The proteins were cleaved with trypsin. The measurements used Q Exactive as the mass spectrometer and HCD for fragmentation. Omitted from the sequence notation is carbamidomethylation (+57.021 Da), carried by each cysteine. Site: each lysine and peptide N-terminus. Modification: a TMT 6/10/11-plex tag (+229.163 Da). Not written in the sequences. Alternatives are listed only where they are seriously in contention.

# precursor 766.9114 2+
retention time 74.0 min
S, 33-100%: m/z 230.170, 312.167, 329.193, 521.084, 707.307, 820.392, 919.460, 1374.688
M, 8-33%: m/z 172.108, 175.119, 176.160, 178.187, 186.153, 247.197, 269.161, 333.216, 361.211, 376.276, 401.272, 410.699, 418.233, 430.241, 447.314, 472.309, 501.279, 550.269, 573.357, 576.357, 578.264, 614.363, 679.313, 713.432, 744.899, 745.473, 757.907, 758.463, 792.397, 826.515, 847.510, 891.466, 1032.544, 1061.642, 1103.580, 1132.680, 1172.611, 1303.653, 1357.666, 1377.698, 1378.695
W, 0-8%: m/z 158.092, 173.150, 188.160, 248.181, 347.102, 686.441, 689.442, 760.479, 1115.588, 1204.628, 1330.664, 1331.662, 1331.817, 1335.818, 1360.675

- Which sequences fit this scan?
  - MGCEIVIATPGR	0.99

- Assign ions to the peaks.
  158.092: y1-NH3
175.119: y1
230.170: whole tag
312.167: y3-NH3
329.193: y3
333.216: a1
347.102: int(GCE)
361.211: b1
418.233: b2
430.241: y4
501.279: y5
550.269: a3
578.264: b3
614.363: y6
679.313: a4
707.307: b4
713.432: y7
757.907: p-H2O^2
792.397: a5
820.392: b5
826.515: y8
891.466: a6
919.460: b6
1032.544: b7
1103.580: b8
1115.588: y10
1172.611: y11
1204.628: b9

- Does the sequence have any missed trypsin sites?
  Missed sites: 0.

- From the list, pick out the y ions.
  y1, y3, y4, y5, y6, y7, y8, y10 and y11.